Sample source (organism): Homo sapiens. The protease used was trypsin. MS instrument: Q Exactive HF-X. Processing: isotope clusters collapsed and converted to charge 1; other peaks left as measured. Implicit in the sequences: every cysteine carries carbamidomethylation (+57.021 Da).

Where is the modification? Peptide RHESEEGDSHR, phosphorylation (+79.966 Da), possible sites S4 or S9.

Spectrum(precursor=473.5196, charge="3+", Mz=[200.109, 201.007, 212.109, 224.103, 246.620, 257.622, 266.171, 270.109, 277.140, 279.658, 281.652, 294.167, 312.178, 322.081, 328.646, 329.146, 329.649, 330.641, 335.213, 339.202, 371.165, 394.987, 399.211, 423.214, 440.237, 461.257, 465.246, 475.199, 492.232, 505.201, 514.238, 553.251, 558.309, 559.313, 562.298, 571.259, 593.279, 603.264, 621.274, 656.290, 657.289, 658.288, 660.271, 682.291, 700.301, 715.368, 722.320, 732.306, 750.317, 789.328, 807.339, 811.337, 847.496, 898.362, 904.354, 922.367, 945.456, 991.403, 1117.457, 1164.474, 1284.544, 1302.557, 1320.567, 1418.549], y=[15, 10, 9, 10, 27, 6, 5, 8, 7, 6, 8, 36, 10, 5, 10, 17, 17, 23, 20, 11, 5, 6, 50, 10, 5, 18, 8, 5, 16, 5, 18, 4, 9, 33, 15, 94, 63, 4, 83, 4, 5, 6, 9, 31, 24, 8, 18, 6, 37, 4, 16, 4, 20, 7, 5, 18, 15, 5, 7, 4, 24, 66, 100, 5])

Take y3 at 399.211, y5 at 571.259 and y6 at 700.301: this evidence fits S4 and not S9. Site: S4. Peptide: RHES[Phospho]EEGDSHR.

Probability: 99%
Fragment assignments: y5 571.259, b5-H3PO4 621.274, y3 399.211, b6-H3PO4 750.317, b2 294.167, y6-H2O 682.291, b4-H3PO4^2 246.620, y6 700.301, b8-H3PO4 922.367, y4 514.238, b4-H3PO4 492.232, b7-H3PO4 807.339, y3^2 200.109, y2 312.178, b3 423.214, b3^2 212.109, y8-H3PO4 898.362, b2-NH3 277.140, y4^2 257.622, b9-H3PO4^2 505.201, a2 266.171, parent 1418.549, y10-H3PO4 1164.474, y7-H2O 811.337, y5-H2O 553.251